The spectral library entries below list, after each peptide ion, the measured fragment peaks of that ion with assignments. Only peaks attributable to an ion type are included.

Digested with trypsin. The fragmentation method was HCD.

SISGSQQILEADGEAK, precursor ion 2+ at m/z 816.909
129.103 964 y1-H2O
130.087 177 y1-NH3
147.113 481 y1
173.129 999 a2
201.124 434 b2
218.151 253 y2
404.213 243 y4
519.246 195 y5
572.277 289 y6-H2O
590.287 770 y6
688.320 282 b7
719.326 349 y7
832.407 643 y8
945.491 401 y9
1073.555 213 y10
1432.715 163 y14
Confidence in the match: very high

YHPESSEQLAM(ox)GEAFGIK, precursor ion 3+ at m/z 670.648
110.072 438 immonium H
120.081 316 immonium F
129.103 731 y1-H2O
130.087 279 y1-NH3
136.076 999 immonium Y
143.119 138 internal GI-CO
147.113 479 y1
171.113 88 internal GI
199.108 82 internal PE-CO
227.104 110 internal PE
273.135 82 a2
301.130 346 b2
317.220 134 y3
464.290 107 y4
479.702 75 b8²⁺
530.208 66 internal PESSE
535.327 103 y5
614.254 66 b5
683.275 77 b6-H2O
701.283 81 b6
721.393 364 y7
804.432 171 y8-CH4SO
830.328 149 b7
847.357 73 b15²⁺
868.427 205 y8
875.465 226 y9-CH4SO
939.466 181 y9
958.393 357 b8
Confidence in the match: very high